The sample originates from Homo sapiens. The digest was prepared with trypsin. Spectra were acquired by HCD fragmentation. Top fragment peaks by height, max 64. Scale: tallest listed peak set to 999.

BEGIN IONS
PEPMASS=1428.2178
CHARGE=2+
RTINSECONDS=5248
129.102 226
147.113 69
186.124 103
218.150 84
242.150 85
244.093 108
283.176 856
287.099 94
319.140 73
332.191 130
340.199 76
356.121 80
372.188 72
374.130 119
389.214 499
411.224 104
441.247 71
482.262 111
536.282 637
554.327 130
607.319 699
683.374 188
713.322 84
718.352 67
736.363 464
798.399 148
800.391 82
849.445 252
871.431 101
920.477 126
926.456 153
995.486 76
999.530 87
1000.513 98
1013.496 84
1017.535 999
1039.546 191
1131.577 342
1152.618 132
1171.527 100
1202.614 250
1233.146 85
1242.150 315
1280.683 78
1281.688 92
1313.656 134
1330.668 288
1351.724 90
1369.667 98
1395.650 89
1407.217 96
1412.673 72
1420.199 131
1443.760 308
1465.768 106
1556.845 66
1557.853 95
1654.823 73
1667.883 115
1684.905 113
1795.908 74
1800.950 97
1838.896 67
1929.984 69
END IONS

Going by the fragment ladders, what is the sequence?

Given a precursor m/z of 1428.2178 and a charge of 2+, the neutral mass equals 2854.421 Da.

The y-ion series, read from the C-terminus, with a start of 19.018 (water plus a proton):
y1 147.113: +128.095 = K
y2 218.150: +71.037 = A
y3 332.191: +114.041 = N
y4 389.214: +57.023 = G
y5 536.282: +147.068 = F
y6 607.319: +71.037 = A
y7 736.363: +129.044 = E
y8 849.445: +113.082 = L/I
y9 920.477: +71.032 = A
y10 1017.535: +97.058 = P
y11 1131.577: +114.042 = N
y12 1202.614: +71.037 = A
y13 1330.668: +128.054 = Q
y14 1443.760: +113.092 = L/I
y15 1556.845: +113.085 = L/I
y16 1684.905: +128.060 = Q
From the last y ion to the intact peptide (MH+): 1170.52 = a gap of unknown composition

b series | from N-terminus | start H+ (1.007):
b(n) 287.099: +286.092 = a gap of unknown composition
b(n) 374.130: +87.031 = S
b(n) 713.322: +339.192 = a gap of unknown composition
b(n) 1171.527: +458.205 = a gap of unknown composition
b(n) 1412.673: +241.146 = possibly L/I + Q (order not shown)
b(n) 1838.896: +426.223 = a gap of unknown composition

These steps get as far as <286.092>S<339.192><458.205>QLLQANPALEAFGNAK, leaving the gaps open. L is written for L/I.

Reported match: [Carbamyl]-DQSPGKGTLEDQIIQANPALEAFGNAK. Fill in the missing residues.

- [Carbamyl]-DQ: calculated 286.091, observed 286.092
- PGKG: calculated 339.191, observed 339.192
- TLED: calculated 458.201, observed 458.205
Calculated mass 2854.410 Da; observed 2854.421 Da.

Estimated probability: 99%
Marked peaks: {"y1-H2O": 129.10, "y1": 147.11, "internal GK": 186.12, "y2": 218.15, "internal QI": 242.15, "internal DQ": 244.09, "internal PGK": 283.18, "b2": 287.10, "internal FGN": 319.14, "y3": 332.19, "internal PGKG": 340.20, "b3-H2O": 356.12, "y4-NH3": 372.19, "b3": 374.13, "y4": 389.21, "internal PALE": 411.22, "internal PGKGT": 441.25, "internal PALEA": 482.26, "y5": 536.28, "internal PGKGTL": 554.33, "y6": 607.32, "b7": 713.32, "y7-H2O": 718.35, "y7": 736.36, "y8": 849.45, "y9": 920.48, "b19-NH3++": 995.49, "y10-H2O": 999.53, "y10-NH3": 1000.51, "y10": 1017.54, "y11": 1131.58, "b11": 1171.53, "y12": 1202.61, "y24-NH3++": 1233.15, "y13-NH3": 1313.66, "y13": 1330.67, "b13-NH3": 1395.65, "b13": 1412.67, "y14": 1443.76, "y15": 1556.85, "y15 iso1": 1557.85, "y16-NH3": 1667.88, "y16": 1684.91, "b17": 1838.90}